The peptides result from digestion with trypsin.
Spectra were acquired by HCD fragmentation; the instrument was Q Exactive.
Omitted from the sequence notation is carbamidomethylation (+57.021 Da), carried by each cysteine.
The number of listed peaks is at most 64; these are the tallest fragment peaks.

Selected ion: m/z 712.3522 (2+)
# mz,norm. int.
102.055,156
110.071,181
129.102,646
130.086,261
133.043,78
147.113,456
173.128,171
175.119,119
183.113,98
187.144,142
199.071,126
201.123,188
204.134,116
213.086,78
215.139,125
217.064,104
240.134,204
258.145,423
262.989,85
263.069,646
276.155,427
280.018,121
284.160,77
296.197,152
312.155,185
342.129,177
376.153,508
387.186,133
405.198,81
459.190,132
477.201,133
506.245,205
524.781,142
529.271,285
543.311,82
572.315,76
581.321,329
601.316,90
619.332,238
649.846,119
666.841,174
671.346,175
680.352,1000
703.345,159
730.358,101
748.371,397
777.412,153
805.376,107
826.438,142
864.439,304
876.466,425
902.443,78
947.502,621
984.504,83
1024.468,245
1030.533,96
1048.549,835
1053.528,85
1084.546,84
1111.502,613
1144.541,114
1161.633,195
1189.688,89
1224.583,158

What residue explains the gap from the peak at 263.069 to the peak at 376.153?
gap=113.084; residue=leucine or isoleucine (L/I); residue mass=113.084

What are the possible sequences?
M[Oxidation]DLTAKELTEEK (0.99)

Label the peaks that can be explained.
Imm-E = 102.055; y1-18 = 129.102; y1-17 = 130.086; y1 = 147.113; LT-28 internal = 187.144; b2-64 = 199.071; LT internal = 215.139; y2-18 = 258.145; b2 = 263.069; y2 = 276.155; b3-64 = 312.155; b3 = 376.153; y3-18 = 387.186; y3 = 405.198; b4-18 = 459.190; b4 = 477.201; y4 = 506.245; y9^2+ = 524.781; y10-18^2+ = 572.315; y10^2+ = 581.321; y5-18 = 601.316; y5 = 619.332; precursor-64^2+ = 680.352; precursor-18^2+ = 703.345; y6-18 = 730.358; y6 = 748.371; b7 = 805.376; y7 = 876.466; y8 = 947.502; y9-18 = 1030.533; y9 = 1048.549; b10-64 = 1084.546; y10 = 1161.633